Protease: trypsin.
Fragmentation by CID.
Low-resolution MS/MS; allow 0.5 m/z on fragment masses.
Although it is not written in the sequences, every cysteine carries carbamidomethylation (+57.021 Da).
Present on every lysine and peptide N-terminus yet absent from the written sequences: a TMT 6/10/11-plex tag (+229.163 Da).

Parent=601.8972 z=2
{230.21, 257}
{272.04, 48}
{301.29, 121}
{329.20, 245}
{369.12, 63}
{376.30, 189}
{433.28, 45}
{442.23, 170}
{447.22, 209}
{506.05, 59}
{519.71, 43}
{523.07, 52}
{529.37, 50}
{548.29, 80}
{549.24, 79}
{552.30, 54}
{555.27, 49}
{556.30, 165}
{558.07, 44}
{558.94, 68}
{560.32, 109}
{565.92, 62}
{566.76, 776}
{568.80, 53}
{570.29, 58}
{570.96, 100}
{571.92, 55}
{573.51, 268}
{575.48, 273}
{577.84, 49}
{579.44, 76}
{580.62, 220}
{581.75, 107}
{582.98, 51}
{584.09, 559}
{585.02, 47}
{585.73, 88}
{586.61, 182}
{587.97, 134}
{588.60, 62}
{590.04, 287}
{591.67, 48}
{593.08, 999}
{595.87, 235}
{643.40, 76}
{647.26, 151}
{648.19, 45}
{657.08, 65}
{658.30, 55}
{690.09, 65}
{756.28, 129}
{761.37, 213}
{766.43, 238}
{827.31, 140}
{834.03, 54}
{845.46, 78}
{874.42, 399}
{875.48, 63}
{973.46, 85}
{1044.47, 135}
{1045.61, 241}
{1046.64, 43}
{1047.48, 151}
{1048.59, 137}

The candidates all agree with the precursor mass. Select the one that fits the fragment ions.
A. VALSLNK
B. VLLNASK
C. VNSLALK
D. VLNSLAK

Candidate D.

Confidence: 0.98
Fragment annotation: 376.30: y1; 447.22: y2; 560.32: y3; 647.26: y4; 761.37: y5; 874.42: y6; 329.20: b1; 442.23: b2; 556.30: b3; 643.40: b4; 756.28: b5; 827.31: b6; 301.29: a1; 593.08: p-H2O++; 648.19: y4 M+1; 875.48: y6 M+1